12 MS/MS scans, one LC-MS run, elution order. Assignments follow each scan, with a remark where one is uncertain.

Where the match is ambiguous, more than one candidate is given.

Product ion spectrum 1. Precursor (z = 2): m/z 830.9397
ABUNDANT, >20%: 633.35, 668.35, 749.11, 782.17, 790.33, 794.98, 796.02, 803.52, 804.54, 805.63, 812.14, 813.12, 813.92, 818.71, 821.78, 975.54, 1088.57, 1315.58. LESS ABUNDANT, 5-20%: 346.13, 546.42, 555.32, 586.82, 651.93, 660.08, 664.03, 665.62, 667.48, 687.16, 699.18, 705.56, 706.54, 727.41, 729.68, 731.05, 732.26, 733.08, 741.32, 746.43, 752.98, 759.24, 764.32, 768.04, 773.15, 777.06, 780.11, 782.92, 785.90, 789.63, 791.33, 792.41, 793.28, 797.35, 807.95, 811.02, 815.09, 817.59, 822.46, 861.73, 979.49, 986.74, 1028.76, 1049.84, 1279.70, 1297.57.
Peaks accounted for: [(346.13, "y3"), (546.42, "y5"), (555.32, "b6-H2O"), (633.35, "y6"), (668.35, "b7-H2O"), (746.43, "y7"), (821.78, "p-H2O++"), (975.54, "y9"), (1088.57, "y10"), (1297.57, "b13-H2O"), (1315.58, "b13")]
Rank 1: AVEATTLNDISTVAQK
Confidence: high, 99%

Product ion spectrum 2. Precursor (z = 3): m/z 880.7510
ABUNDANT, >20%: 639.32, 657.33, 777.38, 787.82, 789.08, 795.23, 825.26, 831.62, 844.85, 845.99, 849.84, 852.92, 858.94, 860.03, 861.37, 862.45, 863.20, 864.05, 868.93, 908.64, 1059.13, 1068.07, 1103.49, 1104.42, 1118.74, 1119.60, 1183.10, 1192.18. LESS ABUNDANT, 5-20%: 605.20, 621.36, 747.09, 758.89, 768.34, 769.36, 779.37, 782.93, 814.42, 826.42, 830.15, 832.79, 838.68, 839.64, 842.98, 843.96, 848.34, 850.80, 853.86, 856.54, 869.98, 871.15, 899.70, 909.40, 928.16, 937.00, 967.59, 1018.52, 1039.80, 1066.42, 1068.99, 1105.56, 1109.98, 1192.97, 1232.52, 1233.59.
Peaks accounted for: [(605.20, "y6"), (768.34, "y7"), (787.82, "b16++"), (795.23, "y24+++"), (825.26, "y8"), (826.42, "y8 isotope"), (830.15, "y17++"), (858.94, "b18++"), (908.64, "b19++"), (937.00, "b20++"), (1018.52, "b21++"), (1039.80, "y21++"), (1066.42, "y11"), (1068.07, "y22++"), (1118.74, "y23++"), (1192.18, "y24++")]
Rank 1: SGIFTGTC(+57.02)GTALDHGVAAVGYGTENGK
Confidence: fairly high, 90%

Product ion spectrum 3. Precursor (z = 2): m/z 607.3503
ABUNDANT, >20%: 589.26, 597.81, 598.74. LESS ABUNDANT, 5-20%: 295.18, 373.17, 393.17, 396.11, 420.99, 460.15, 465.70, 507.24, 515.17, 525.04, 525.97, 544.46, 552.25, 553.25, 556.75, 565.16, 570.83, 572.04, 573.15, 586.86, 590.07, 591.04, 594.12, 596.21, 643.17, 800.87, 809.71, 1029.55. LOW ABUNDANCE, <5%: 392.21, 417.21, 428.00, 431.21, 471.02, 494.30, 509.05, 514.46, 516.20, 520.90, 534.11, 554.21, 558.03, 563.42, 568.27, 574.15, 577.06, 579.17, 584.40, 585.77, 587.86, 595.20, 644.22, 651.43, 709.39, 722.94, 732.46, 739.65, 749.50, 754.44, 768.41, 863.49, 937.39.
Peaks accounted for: [(373.17, "y3"), (460.15, "y4"), (494.30, "b5"), (573.15, "y5"), (574.15, "y5 isotope"), (754.44, "b7"), (1029.55, "y9")]
Rank 1: SPPLVFLSPTR
Confidence: fairly high, 90%

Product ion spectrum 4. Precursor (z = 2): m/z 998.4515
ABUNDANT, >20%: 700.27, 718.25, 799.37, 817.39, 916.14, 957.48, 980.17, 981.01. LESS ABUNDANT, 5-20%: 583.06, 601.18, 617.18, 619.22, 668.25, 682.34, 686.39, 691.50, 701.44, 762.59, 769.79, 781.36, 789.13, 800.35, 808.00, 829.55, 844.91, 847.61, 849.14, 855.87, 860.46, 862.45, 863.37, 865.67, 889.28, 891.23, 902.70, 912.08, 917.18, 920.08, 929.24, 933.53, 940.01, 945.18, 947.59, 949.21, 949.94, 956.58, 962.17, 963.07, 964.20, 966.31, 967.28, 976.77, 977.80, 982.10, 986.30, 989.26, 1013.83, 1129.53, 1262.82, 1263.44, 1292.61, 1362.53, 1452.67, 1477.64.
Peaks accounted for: [(691.50, "y5"), (860.46, "y14++"), (862.45, "b7"), (891.23, "y7"), (989.26, "p-H2O++"), (1263.44, "y10"), (1362.53, "y11")]
Rank 1: LYEDLVENEEAC(+57.02)QLDR
Confidence: fairly high, 90%

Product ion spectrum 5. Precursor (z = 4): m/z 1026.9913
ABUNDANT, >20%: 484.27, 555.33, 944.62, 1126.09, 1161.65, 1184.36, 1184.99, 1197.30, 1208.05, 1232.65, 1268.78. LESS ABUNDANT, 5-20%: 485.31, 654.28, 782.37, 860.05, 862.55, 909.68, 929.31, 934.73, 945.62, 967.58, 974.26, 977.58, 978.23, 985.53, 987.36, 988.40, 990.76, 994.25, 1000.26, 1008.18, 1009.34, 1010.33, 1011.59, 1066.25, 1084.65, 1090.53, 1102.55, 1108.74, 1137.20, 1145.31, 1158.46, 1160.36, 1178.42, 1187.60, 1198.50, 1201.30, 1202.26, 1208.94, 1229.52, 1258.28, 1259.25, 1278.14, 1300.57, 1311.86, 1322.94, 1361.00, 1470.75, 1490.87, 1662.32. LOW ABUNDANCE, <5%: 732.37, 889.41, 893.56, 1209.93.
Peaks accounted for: [(484.27, "y4"), (485.31, "y4 isotope"), (555.33, "y5"), (782.37, "y7"), (889.41, "b16++"), (1011.59, "y10"), (1090.53, "b20++"), (1126.09, "b21++"), (1161.65, "b22++"), (1184.36, "b35+++"), (1197.30, "b23++"), (1208.05, "b36+++"), (1232.65, "b24++"), (1361.00, "b27++"), (1662.32, "b33++")]
Rank 1: (+42.01)-ADKEPVVERPVAEEEGEDSAAAAAAGEEEDTGAQVAPIVR
Confidence: fairly high, 90%

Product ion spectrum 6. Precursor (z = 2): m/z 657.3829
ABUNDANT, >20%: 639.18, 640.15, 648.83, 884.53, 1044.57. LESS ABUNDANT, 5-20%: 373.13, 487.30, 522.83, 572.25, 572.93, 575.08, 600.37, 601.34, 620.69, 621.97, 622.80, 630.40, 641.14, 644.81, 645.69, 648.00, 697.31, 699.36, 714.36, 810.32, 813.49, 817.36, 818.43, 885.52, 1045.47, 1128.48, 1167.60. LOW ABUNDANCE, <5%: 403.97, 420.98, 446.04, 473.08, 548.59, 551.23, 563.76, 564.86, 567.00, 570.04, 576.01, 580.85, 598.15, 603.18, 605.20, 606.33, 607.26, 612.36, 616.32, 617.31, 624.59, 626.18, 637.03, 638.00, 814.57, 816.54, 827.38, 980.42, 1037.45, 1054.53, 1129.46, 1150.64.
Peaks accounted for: [(487.30, "y4"), (522.83, "y9++"), (572.25, "y10++"), (598.15, "b6-NH3"), (600.37, "y5"), (601.34, "y5 isotope"), (697.31, "b7-NH3"), (699.36, "y6"), (714.36, "b7"), (810.32, "b8-NH3"), (813.49, "y7"), (814.57, "y7 isotope"), (827.38, "b8"), (884.53, "y8"), (885.52, "y8 isotope"), (1037.45, "b10-NH3"), (1044.57, "y9"), (1045.47, "y9 isotope"), (1054.53, "b10"), (1150.64, "b11-NH3"), (1167.60, "b11")]
Rank 1: LGVC(+57.02)ANVLNLLK
Confidence: high, 99%

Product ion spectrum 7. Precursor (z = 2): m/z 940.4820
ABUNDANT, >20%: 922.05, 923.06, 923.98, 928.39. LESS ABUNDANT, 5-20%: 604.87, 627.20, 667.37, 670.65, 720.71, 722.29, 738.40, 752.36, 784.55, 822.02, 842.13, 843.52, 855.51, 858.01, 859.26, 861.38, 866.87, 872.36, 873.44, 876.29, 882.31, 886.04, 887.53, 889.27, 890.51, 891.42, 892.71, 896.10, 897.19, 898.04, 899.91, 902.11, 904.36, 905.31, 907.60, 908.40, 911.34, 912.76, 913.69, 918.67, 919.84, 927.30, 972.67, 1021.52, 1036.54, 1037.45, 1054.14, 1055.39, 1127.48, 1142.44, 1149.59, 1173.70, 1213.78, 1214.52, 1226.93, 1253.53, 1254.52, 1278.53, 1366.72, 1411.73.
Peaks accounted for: [(667.37, "y5"), (738.40, "y6"), (784.55, "y14++"), (890.51, "y8-H2O"), (972.67, "b9"), (1036.54, "y9"), (1142.44, "b11"), (1149.59, "y10"), (1213.78, "b12"), (1278.53, "y11"), (1411.73, "b14-H2O")]
Rank 1: LQAMASELQAVASEYLR
Confidence: fairly high, 90%

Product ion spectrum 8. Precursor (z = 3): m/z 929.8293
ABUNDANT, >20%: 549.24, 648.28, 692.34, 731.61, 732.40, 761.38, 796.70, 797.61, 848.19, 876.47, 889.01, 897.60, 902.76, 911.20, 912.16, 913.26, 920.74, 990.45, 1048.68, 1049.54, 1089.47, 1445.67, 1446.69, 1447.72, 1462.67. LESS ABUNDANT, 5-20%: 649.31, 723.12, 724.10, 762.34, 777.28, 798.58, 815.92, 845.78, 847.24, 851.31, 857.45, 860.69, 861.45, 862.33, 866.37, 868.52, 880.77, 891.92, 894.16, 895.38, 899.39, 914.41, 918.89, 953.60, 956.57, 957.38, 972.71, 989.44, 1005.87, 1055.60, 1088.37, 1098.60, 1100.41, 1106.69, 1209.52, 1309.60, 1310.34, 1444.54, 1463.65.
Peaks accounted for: [(692.34, "b7"), (723.12, "y14++"), (777.28, "y7"), (876.47, "y8"), (912.16, "b19-H2O++"), (956.57, "b20++"), (1048.68, "y21++"), (1055.60, "b22++")]
Rank 1: ALSSAYVPIGATLVSPEIAAVVDSQSNK
Confidence: low, 60%
Not ruled out: another sequence or form - low, 40%

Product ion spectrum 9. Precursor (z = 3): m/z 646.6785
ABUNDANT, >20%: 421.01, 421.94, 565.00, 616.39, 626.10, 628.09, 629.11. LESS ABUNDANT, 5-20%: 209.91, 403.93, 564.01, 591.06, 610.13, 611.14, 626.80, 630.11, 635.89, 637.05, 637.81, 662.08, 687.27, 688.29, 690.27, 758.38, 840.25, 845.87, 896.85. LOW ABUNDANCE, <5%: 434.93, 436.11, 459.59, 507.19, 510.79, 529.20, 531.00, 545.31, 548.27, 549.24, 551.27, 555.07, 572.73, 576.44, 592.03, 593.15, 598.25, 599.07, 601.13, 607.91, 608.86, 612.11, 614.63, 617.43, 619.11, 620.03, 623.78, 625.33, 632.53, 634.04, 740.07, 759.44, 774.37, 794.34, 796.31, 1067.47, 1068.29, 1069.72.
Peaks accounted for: [(564.01, "y12-H2O++"), (572.73, "y12++"), (576.44, "b5"), (591.06, "b11++"), (616.39, "y6"), (617.43, "y6 isotope"), (626.10, "b12++"), (687.27, "y7"), (688.29, "y7 isotope"), (758.38, "y8"), (759.44, "y8 isotope"), (794.34, "b7"), (840.25, "b17++"), (845.87, "y17++"), (1067.47, "b10"), (1068.29, "b10 isotope")]
Rank 1: TFVLDFASEGLAAGVEALK
Confidence: fairly high, 90%

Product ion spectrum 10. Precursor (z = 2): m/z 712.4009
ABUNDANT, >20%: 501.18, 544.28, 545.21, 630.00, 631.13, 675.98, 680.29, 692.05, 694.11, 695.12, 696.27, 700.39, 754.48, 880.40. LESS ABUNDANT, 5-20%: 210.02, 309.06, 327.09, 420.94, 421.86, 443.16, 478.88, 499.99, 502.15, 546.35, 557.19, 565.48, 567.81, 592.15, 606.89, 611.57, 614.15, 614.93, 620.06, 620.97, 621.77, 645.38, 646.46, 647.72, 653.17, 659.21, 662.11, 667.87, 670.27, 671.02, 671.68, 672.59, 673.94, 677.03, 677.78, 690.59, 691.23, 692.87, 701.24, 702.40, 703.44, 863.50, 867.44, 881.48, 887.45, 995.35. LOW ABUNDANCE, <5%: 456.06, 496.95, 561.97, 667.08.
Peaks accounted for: [(443.16, "b5"), (544.28, "y5"), (557.19, "b6"), (653.17, "b7-NH3"), (670.27, "b7"), (703.44, "p-H2O++"), (754.48, "y7"), (863.50, "b9-NH3"), (867.44, "y8"), (880.40, "b9"), (881.48, "b9 isotope")]
Rank 1: SGLANNLPLPPLAF
Confidence: fairly high, 90%

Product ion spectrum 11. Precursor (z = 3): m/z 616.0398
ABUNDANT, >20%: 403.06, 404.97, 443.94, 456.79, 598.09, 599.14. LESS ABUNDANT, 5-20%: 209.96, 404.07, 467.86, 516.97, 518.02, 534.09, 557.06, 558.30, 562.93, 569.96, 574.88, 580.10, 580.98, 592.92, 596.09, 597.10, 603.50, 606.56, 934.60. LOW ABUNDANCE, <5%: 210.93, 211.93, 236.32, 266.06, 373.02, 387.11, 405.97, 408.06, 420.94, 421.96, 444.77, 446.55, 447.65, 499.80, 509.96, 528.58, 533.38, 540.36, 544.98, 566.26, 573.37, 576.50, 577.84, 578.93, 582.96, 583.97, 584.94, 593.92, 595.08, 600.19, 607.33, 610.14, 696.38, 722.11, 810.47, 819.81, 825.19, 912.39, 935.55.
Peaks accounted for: [(456.79, "y8++"), (562.93, "y10++"), (598.09, "y11++"), (912.39, "y8"), (934.60, "b9"), (935.55, "b9 isotope")]
Rank 1: LILVDPALVPVLDEALR
Confidence: very low, 35%
Not ruled out: another sequence or form - medium, 65%

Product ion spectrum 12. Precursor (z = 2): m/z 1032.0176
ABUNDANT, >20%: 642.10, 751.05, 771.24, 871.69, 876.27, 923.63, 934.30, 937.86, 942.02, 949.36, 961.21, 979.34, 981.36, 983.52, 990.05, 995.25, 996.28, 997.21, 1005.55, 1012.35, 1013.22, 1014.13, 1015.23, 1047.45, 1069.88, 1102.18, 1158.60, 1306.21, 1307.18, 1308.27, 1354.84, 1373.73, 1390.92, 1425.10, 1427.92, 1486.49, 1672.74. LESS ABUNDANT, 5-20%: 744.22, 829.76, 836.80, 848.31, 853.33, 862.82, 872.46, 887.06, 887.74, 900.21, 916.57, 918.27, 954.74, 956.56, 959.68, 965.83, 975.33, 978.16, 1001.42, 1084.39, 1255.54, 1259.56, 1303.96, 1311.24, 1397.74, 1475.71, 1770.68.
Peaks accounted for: [(934.30, "y8"), (1047.45, "y9"), (1259.56, "y11"), (1373.73, "y12"), (1486.49, "y13"), (1672.74, "b15")]
Rank 1: GYDQLLNLVLDEAVESER
Confidence: fairly high, 90%

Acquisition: The proteins underwent trypsin digestion. Fragmentation method: CID. MS2 resolution: low (0.5 m/z tolerance).